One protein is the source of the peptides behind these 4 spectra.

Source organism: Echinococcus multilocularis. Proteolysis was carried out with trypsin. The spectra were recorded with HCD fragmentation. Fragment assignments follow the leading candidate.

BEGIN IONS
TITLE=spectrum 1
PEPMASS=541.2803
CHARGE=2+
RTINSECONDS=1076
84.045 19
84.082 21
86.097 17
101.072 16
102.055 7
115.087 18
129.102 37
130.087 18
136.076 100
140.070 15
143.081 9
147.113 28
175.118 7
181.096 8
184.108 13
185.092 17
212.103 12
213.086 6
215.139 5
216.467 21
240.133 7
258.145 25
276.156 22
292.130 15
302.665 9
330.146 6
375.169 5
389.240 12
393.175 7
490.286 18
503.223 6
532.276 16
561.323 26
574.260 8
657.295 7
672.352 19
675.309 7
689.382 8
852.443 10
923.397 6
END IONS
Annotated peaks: y1 +K 147.113, y2 +E 276.156, y3 +L 389.240, y4 +T 490.286, y5 +A 561.323, y6 +Q 689.382, y7 +Y 852.443, b3 +QTY 393.175, y1-H2O 129.102, y1-NH3 130.087, y2-H2O 258.145, y6-NH3 672.352, b2-H2O 212.103, b2-NH3 213.086, b3-H2O 375.169, b4-H2O 503.223, b5-H2O 574.260, b6-H2O 675.309, a1 101.072, precursor-H2O^2 532.276, internal-TL 215.139, internal-YQ 292.130, imm. E-H2O 84.045, imm. K-NH3 84.082, imm. L/I 86.097, imm. E 102.055, imm. Y 136.076
Suggested sequence: QTYQATLEK
Conf.: 0.99
Other contenders: none in contention

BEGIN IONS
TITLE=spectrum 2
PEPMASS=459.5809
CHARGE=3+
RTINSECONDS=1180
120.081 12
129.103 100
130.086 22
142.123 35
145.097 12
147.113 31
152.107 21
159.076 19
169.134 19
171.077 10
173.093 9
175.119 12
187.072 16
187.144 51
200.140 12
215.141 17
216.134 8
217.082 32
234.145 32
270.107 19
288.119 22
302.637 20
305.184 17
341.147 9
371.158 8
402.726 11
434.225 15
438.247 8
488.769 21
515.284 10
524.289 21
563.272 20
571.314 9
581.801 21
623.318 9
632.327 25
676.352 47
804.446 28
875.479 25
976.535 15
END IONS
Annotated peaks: y1 +K 147.113, y2 +S 234.145, y3 +A 305.184, y4 +E 434.225, y5 +E 563.272, y6 +L 676.352, y7 +K 804.446, y7^2 402.726, y8 +A 875.479, y8^2 438.247, y9 +T 976.535, y9^2 488.769, y10^2 +A 524.289, y11^2 +D 581.801, y12^2 +T 632.327, b2 +LT 215.141, y1-H2O 129.103, y1-NH3 130.086, y2-H2O 216.134, y10-H2O^2 515.284, y12-H2O^2 623.318, a2 187.144, internal-AT-CO 145.097, internal-AS 159.076, internal-AT 173.093, internal-DA 187.072, internal-AK 200.140, internal-TD 217.082, internal-TDA-H2O 270.107, internal-TDA 288.119
Suggested sequence: LTDATAKLEEASK
Conf.: 0.99
Other contenders: none in contention

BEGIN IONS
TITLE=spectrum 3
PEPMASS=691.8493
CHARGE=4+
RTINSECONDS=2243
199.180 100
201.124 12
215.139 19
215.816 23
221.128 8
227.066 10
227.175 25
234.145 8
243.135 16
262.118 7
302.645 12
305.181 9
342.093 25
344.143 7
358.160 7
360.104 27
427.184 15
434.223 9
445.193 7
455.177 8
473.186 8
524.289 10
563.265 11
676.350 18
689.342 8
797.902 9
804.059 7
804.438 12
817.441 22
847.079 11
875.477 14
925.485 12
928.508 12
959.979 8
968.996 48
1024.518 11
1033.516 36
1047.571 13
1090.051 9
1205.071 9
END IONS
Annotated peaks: y2 +SK 234.145, y3 +A 305.181, y4 +E 434.223, y5 +E 563.265, y6 +L 676.350, y7 +K 804.438, y8 +A 875.477, y10 +AT 1047.571, y10^2 524.289, y15^2 817.441, y17^2 +TD 925.485, y18^2 +S 968.996, y19^2 +E 1033.516, y19^3 689.342, y20^2 +L 1090.051, y22^2 +DD 1205.071, b2 +LL 227.175, y18-H2O^2 959.979, y19-H2O^2 1024.518, a2 199.180, internal-LT 215.139, internal-LE 243.135, internal-EDD-H2O 342.093, internal-DDL 344.143, internal-LED 358.160, internal-EDD 360.104, internal-DLES 445.193, internal-LEDD 473.186
Suggested sequence: LLEDDLESTDTRLTDATAKLEEASK
Conf.: 0.99
Other contenders: none in contention

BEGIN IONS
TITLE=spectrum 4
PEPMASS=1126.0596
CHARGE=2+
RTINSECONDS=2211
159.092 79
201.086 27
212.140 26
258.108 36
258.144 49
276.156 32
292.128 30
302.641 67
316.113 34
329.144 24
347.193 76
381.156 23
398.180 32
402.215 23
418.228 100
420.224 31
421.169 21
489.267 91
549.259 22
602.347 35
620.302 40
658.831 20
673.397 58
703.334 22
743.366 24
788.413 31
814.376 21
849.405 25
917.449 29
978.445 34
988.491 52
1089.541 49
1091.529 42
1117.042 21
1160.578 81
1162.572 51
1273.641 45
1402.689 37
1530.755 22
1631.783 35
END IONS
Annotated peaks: y2 +EK 276.156, y3 +A 347.193, y4 +A 418.228, y5 +A 489.267, y6 +L 602.347, y7 +A 673.397, y8 +D 788.413, y9 +E 917.449, y10 +A 988.491, y11 +T 1089.541, y12 +A 1160.578, y13 +L 1273.641, y14 +E 1402.689, y15 +Q 1530.755, y16 +T 1631.783, b3 +KYQ 420.224, b4 +E 549.259, b5 +A 620.302, b7 +TQ 849.405, b8 +E 978.445, b9 +L 1091.529, b10 +A 1162.572, y2-H2O 258.144, b3-H2O 402.215, b6-H2O 703.334, b12-H2O^2 658.831, precursor-H2O^2 1117.042, internal-EA 201.086, internal-QE 258.108, internal-YQ 292.128, internal-AED 316.113, internal-QEA 329.144, internal-YQE 421.169
Suggested sequence: KYQEATQELATAEDALAAAEK
Conf.: 0.99
Other contenders: none in contention

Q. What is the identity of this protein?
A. Tropomyosin 2 (tpm2, B8ZWJ6).

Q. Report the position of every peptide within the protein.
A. LLEDDLESTDTRLTDATAKLEEASK (61-85), LTDATAKLEEASK (73-85), KYQEATQELATAEDALAAAEK (128-148), QTYQATLEK (186-194).

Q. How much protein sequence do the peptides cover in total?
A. 22% coverage, from 55 of 251 residues.